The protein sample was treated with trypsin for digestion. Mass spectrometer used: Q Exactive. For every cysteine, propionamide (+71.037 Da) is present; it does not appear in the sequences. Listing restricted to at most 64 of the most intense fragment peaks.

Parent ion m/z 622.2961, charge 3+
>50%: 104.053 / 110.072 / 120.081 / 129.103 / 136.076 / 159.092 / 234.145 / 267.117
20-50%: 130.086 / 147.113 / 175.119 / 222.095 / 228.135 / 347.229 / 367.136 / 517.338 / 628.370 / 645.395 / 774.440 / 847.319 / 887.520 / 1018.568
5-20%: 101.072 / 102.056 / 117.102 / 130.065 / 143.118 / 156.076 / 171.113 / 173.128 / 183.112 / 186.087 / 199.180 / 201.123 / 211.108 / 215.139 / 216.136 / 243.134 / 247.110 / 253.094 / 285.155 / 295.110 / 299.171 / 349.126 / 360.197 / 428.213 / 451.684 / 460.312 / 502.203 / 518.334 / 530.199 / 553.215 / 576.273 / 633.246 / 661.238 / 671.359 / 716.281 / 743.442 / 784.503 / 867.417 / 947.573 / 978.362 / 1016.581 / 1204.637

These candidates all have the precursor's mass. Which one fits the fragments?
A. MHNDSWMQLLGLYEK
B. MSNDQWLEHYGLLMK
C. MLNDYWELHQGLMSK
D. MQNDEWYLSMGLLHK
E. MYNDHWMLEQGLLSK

Chosen: E (MYNDHWMLEQGLLSK).

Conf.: confident, 99%
Ion assignments: 101.072 = imm(Q), 102.056 = imm(E), 104.053 = imm(M), 110.072 = imm(H), 129.103 = y1-H2O, 130.086 = y1-NH3, 136.076 = imm(Y), 143.118 = int GL-CO, 147.113 = y1, 159.092 = imm(W), 171.113 = int GL, 173.128 = int LS-CO, 183.112 = int LS-H2O, 186.087 = int QG, 201.123 = int LS, 215.139 = int LE-CO, 216.136 = y2-H2O, 234.145 = y2, 243.134 = int LE, 253.094 = int DH, 267.117 = a2, 295.110 = b2, 299.171 = int QGL, 347.229 = y3, 367.136 = int NDH, 428.213 = int LEQG, 460.312 = y4, 517.338 = y5, 530.199 = int YNDH, 553.215 = int NDHW, 628.370 = y6-NH3, 633.246 = a5, 645.395 = y6, 661.238 = b5, 671.359 = y11²⁺, 774.440 = y7, 847.319 = b6, 867.417 = y14²⁺, 887.520 = y8, 978.362 = b7, 1018.568 = y9, 1204.637 = y10